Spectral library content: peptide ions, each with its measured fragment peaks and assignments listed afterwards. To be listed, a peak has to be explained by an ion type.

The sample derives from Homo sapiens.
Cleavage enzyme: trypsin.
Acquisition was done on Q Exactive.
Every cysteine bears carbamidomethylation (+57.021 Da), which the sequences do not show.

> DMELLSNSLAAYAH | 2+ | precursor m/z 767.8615
376.117 100% = b3+
933.443 79% = y9+
247.074 62% = b2+
219.080 52% = a2+
156.077 28% = y1+
489.201 26% = b4+
201.123 21% = internal LS
1046.521 17% = y10+
846.409 17% = y8+
227.114 14% = y2+
461.212 13% = y4+
199.180 12% = internal LL-CO
390.175 12% = y3+
243.132 11% = internal EL
215.139 11% = internal EL-CO
732.368 9% = y7+
173.128 6% = internal LS-CO
227.175 6% = internal LL
ID confidence: 99%